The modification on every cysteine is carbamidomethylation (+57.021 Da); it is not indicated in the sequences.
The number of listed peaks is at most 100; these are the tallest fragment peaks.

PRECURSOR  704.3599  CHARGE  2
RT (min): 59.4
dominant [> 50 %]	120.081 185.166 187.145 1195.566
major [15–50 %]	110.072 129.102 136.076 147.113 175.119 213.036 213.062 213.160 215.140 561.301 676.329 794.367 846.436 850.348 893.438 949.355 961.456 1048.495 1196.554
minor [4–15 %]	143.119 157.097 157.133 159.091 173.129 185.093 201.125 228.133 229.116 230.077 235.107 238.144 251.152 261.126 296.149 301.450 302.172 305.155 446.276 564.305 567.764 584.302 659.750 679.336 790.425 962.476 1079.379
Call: IVFSDGLDDSIAR
Certainty: very strong
Elemental formula: C61H98N16O22; Precursor mass error: +0.8 ppm; Cleavages seen: 8 of 12; Protein match: Collagen alpha-6(VI) chain isoform X1 (LOC100535278, A0AC58H351); Position in protein: 1697-1709; Residues whose order the peaks leave open: I1-V2, G6-L7, S10-A12
Assignments:
imm(F)	120.081
a2	185.166
y11	1195.566
y8	846.436
b2	213.160
y10	1048.495
y1	175.119
y6	676.329
y9	961.456
y5	561.301
y4	446.276
int(FS)	235.107
int(SI-CO)	173.129
int(SI)	201.125

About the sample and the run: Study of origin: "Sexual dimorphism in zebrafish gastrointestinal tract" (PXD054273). The sample was taken from Danio rerio. The protease here was trypsin. Instrument: Q Exactive HF, HCD.